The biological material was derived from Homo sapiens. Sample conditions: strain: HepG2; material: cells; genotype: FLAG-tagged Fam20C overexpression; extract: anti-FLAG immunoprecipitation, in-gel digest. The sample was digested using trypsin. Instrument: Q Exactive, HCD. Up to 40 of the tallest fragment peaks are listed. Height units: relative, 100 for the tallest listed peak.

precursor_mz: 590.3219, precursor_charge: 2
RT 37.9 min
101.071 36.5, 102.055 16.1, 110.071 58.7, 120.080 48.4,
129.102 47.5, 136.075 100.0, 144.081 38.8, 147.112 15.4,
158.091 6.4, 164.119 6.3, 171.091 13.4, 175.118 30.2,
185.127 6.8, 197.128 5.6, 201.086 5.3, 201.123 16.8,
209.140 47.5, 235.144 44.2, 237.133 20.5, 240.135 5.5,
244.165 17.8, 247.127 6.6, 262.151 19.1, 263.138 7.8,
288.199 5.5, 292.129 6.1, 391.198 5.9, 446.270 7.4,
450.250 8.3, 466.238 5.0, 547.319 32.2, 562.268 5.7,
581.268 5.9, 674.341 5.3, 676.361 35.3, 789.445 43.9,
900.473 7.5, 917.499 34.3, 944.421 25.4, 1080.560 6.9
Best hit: VYQLETGLTR - high, 99%
Formula: C52H86N14O17; Monoisotopic mass: 1178.6295 Da; Explained intensity: 50%; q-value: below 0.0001; Taxon: Homo sapiens
Fragment assignments:
  175.118 y(1)+
  446.270 y(4)+
  547.319 y(5)+
  676.361 y(6)+
  789.445 y(7)+
  917.499 y(8)+
  1080.560 y(9)+
  263.138 b(2)+
  391.198 b(3)+
  158.091 y(1)-NH3+
  900.473 y(8)-NH3+
  450.250 y(8)-H2O++
  235.144 a(2)+
  292.129 internal-YQ
  101.071 Imm-Q
  102.055 Imm-E
  136.075 Imm-Y